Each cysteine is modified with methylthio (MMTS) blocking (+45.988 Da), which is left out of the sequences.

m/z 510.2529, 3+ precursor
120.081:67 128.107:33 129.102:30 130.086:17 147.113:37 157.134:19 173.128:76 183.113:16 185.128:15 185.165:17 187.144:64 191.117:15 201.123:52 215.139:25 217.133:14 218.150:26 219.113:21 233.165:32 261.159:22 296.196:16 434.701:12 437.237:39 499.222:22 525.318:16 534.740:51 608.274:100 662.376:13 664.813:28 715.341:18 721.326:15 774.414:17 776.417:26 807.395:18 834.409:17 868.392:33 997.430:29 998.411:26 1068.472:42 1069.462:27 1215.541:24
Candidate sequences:
1. VTIFAEGCHGHLAK (0.99)
Error: +2.8 ppm; Matched intensity: 79%; Bond coverage: 10 of 13; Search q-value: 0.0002; Species: Rattus norvegicus; Stretches of unproven order: G7-C8, G10-L12
Ion assignments: 120.081 immonium F, 129.102 y1-H2O, 130.086 y1-NH3, 147.113 y1, 157.134 int. LA-CO, 173.128 a2, 183.113 b2-H2O, 185.128 int. LA, 187.144 int. TI-CO, 191.117 int. FA-CO, 201.123 b2, 215.139 int. TI, 218.150 y2, 219.113 int. FA, 233.165 int. IF-CO, 261.159 int. IF, 296.196 b3-H2O, 434.701 y8^2, 499.222 y9^2, 525.318 y5, 534.740 y10^2, 608.274 y11^2, 662.376 y6, 664.813 y12^2, 715.341 y13^2, 868.392 y8, 997.430 y9, 1068.472 y10, 1215.541 y11

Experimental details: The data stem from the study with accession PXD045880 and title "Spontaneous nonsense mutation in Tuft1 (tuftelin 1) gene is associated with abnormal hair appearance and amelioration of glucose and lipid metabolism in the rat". Sample organism: Rattus norvegicus. Recorded for this sample: strain: BXH6 recombinant inbred; material: liver; genotype: wild type. Proteolytic enzyme: trypsin. Note that the data were acquired on Orbitrap Exploris 480 with HCD fragmentation.